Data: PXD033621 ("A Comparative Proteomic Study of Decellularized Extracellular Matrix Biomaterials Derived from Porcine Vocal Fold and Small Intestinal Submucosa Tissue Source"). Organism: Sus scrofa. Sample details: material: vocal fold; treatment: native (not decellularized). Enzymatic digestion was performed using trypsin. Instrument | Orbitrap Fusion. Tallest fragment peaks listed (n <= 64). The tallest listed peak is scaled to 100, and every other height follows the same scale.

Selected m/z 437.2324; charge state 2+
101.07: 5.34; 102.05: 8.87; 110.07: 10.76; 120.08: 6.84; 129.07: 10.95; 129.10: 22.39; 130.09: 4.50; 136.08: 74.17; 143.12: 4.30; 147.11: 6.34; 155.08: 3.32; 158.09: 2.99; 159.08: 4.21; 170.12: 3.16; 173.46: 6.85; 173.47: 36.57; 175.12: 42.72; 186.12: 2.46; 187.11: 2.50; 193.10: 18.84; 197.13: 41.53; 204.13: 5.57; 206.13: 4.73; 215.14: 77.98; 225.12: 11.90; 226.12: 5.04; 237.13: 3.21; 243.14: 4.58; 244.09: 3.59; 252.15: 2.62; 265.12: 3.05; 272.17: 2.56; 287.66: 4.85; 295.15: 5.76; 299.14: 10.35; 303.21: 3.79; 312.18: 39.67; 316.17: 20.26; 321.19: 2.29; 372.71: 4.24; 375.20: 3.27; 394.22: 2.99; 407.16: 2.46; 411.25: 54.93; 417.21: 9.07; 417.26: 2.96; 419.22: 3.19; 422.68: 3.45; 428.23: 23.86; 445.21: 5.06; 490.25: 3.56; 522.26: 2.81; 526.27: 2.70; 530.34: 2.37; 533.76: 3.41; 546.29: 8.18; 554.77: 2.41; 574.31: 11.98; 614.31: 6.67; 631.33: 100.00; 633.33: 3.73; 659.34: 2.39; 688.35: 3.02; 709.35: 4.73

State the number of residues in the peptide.
Its length is 7 residues.

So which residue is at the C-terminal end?
Arginine, symbol R.

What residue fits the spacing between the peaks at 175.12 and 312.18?
Delta = 137.06; match: histidine (H) (residue mass 137.06).

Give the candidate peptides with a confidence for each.
EIGYVHR
Probability: 0.99

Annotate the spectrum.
{"a1": 102.05, "imm(H)": 110.07, "imm(Y)": 136.08, "y1-NH3": 158.09, "y1": 175.12, "a2": 215.14, "b2-H2O": 225.12, "VH internal": 237.13, "b2": 243.14, "y4 2+": 287.66, "y2-NH3": 295.15, "y2": 312.18, "y5 2+": 316.17, "y6 2+": 372.71, "y3-NH3": 394.22, "y3": 411.25, "p-H2O 2+": 428.23, "b4-H2O": 445.21, "y4": 574.31, "y5-NH3": 614.31, "y5": 631.33}

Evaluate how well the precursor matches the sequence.
The theoretical value, m/z 437.2325, yields a relative error of -0.2 ppm.

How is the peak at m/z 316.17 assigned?
The signal at m/z 316.17 is annotated y5 2+: the last 5 residues (GYVHR), charge 2+.